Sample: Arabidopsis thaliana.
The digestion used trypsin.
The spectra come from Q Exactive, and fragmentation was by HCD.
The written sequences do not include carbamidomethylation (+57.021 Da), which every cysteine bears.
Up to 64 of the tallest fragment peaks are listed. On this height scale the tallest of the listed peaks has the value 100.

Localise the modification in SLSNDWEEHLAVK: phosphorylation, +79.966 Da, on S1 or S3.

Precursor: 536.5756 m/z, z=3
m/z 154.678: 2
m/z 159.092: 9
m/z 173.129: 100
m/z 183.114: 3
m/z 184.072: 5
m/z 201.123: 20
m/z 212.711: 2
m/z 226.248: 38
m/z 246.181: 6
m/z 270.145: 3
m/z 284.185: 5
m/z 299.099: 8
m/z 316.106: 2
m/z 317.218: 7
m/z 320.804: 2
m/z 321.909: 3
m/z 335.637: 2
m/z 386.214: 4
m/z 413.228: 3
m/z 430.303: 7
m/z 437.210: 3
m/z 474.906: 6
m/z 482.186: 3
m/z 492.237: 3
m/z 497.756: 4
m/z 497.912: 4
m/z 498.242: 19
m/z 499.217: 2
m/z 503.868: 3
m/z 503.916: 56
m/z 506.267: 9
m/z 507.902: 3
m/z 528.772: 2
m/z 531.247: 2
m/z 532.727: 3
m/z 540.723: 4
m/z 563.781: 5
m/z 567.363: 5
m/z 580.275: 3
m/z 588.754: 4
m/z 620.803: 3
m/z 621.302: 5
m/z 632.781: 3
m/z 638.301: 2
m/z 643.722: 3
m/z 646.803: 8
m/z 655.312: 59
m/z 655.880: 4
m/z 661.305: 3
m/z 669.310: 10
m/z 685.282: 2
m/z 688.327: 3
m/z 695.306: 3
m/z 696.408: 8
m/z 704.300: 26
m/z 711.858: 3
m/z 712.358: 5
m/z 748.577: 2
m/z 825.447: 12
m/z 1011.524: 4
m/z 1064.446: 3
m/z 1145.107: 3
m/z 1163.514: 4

For b2 at 201.123 and y11^2 at 704.300, S3 gives a match and placement on S1 gives none. The modified residue is S3: SLS[+79.9663]NDWEEHLAVK.

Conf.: confident
Assigned peaks:
173.129,a2
655.312,y11-H3PO4^2
503.916,prec-H3PO4^3
704.300,y11^2
201.123,b2
825.447,y7
506.267,y8^2
159.092,imm(W)
696.408,y6
317.218,y3
430.303,y4
246.181,y2
563.781,y9^2
567.363,y5
284.185,y5^2
621.302,y10^2 iso1
712.358,y12-H3PO4^2 iso1
1011.524,y8
540.723,b9-H3PO4^2
497.756,y8-NH3^2
620.803,y10^2
270.145,b3-H3PO4
413.228,y7^2
632.781,b11-H3PO4^2
711.858,y12-H3PO4^2
183.114,b2-H2O
499.217,b5-H3PO4